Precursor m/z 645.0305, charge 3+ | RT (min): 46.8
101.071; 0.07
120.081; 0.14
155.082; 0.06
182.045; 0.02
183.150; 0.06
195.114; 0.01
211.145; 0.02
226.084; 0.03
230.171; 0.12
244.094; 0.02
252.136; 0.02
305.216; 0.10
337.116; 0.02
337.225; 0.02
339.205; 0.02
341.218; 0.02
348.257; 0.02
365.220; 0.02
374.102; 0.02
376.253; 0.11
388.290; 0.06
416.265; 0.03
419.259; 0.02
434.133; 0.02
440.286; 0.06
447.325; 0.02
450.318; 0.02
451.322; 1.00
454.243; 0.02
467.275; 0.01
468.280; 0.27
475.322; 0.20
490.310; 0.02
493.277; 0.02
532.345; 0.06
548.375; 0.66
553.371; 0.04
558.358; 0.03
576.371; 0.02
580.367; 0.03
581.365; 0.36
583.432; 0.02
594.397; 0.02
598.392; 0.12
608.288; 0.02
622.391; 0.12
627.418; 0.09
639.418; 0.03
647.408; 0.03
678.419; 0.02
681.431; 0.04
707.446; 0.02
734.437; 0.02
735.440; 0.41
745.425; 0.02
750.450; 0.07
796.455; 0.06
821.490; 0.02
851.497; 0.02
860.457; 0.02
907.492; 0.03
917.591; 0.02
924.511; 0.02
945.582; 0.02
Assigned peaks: 451.322 is y1; 598.392 is y2; 745.425 is y3; 860.457 is y4; 468.280 is b1; 581.365 is b2; 678.419 is b3; 735.440 is b4; 945.582 is b6; 681.431 is y3-CH4SO; 796.455 is y4-CH4SO; 924.511 is y5-CH4SO; 440.286 is a1; 553.371 is a2; 707.446 is a4; 155.082 is int PG; 183.150 is int LP-CO; 211.145 is int LP; 244.094 is int QD; 252.136 is int PGP; 339.205 is int PLQ; 365.220 is int LPGP; 493.277 is int PGPLQ; 101.071 is imm. Q; 120.081 is imm. F; 305.216 is intact tag
Ranking:
1. [TMTpro]-YLPGPLQDM[Oxidation]FK[TMTpro] (near certain, 99%)
Calculated mass: 1932.0676 Da; Error: +1.1 ppm; Bonds covered: 9 of 10; Stretches of unproven order: P5-L6

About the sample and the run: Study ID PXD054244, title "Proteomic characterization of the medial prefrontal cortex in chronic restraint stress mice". This sample is of Mus musculus origin. Sample details: material: medial prefrontal cortex. The sample was digested using trypsin. Measured on Orbitrap Fusion Lumos.